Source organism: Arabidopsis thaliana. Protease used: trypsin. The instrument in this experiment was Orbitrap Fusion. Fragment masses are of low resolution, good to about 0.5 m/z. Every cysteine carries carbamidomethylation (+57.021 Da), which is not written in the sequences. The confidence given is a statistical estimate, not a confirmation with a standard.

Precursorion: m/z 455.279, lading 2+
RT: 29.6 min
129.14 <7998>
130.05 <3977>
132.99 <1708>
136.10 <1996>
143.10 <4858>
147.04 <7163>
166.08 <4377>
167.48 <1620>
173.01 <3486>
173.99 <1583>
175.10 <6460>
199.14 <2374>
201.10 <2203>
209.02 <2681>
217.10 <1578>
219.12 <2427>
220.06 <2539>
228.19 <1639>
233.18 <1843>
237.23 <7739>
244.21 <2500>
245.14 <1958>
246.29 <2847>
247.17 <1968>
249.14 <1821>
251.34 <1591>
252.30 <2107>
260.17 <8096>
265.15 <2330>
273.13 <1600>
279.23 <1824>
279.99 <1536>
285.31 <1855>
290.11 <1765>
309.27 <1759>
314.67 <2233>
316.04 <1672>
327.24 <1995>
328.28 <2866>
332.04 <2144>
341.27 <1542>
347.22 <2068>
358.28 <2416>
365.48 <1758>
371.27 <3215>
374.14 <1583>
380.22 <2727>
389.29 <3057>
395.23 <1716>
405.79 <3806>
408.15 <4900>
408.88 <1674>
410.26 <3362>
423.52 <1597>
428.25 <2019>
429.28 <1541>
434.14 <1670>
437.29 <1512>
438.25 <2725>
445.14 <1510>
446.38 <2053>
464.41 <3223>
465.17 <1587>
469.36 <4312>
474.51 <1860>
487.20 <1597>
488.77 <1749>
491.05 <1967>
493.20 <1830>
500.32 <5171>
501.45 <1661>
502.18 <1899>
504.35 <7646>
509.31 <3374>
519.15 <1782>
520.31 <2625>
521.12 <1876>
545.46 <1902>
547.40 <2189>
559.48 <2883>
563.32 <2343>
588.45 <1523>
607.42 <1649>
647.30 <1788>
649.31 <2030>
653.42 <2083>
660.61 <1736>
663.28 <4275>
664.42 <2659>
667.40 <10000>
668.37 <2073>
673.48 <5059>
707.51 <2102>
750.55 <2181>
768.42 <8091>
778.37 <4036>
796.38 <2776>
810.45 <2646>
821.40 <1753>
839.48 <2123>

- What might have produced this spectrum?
  VHNLVTVK (prob. 99%)

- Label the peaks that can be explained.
  246.29 -> y2 | 347.22 -> y3 | 559.48 -> y5 | 673.48 -> y6 | 405.79 -> y7^2 | 237.23 -> b2 | 464.41 -> b4 | 563.32 -> b5 | 129.14 -> y1-H2O | 219.12 -> b2-H2O